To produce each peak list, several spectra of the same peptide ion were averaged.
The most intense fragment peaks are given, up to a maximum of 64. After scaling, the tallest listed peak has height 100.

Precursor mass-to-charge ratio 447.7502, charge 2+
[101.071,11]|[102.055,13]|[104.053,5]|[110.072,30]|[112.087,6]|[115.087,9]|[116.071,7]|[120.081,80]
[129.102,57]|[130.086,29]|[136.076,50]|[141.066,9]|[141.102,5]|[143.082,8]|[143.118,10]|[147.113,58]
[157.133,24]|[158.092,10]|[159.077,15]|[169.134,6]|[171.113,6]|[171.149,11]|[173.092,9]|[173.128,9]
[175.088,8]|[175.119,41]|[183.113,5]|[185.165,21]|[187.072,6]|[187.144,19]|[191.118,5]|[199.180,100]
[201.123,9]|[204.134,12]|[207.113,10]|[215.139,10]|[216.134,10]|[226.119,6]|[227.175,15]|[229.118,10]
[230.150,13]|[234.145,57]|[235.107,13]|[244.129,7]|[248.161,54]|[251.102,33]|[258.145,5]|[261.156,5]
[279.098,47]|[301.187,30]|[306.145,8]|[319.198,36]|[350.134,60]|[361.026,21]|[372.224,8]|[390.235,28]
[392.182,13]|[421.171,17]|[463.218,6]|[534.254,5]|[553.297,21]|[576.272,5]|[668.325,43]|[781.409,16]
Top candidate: LLDYAATK - 0.99
Share of listed intensity explained: 51% | Bonds covered: 7 of 7 | From protein: Uncharacterized oxidoreductase YghA (yghA, P0AG84) | Residues: 196-203
Peak identities: y1 147.11; y2 248.16; y3 319.20; y4 390.24; y5 553.30; y6 668.33; y7 781.41; b2 227.18; y1-H2O 129.10; y1-NH3 130.09; y2-H2O 230.15; y3-H2O 301.19; y4-H2O 372.22; a2 199.18; int. AAT-H2O 226.12; int. AAT 244.13; int. YAA 306.15; int. DYA 350.13; int. LDY 392.18; int. DYAA 421.17; int. LDYA 463.22; imm Y 136.08

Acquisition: The origin of the sample is Escherichia coli. The peptide ions were fragmented by HCD.